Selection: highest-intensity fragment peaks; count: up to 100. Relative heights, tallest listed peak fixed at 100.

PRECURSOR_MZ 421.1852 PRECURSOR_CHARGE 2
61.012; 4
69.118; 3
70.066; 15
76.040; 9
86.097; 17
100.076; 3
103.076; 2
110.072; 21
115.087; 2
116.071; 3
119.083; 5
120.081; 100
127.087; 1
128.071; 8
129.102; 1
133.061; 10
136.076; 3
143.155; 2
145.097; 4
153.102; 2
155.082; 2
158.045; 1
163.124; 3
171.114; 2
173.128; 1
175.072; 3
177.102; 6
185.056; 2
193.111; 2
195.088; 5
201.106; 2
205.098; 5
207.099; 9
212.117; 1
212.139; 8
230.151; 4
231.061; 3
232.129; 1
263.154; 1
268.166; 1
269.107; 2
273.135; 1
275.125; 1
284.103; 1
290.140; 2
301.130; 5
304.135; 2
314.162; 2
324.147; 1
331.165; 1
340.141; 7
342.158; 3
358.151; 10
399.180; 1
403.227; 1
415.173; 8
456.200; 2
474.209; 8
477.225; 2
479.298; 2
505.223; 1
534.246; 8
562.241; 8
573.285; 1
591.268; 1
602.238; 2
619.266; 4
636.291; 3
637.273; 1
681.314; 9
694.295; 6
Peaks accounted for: 76.040 -> y1, 110.072 -> immonium H, 120.081 -> immonium F, 133.061 -> y2, 136.076 -> immonium Y, 177.102 -> a2, 195.088 -> int HG, 205.098 -> b2, 273.135 -> int YH-CO, 301.130 -> int YH, 342.158 -> int HGF, 358.151 -> int GYH, 399.180 -> int HGFG, 415.173 -> int GYHG, 474.209 -> y5, 477.225 -> a4, 505.223 -> b4, 534.246 -> a5, 562.241 -> b5, 637.273 -> y6, 694.295 -> y7
First choice: FGYHGFGG
Probability correct: 99%
Other possibilities: none
Theoretical neutral mass: 840.3555 Da | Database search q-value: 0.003 | From protein: Enamelin (ENAM, Q9NRM1) | Location: 203-210 | Precursor neutral mass: 840.356 Da | Residues the ladder does not order: none

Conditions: The analysed material came from Homo sapiens. No protease was added before measurement. Source instrument: Q Exactive.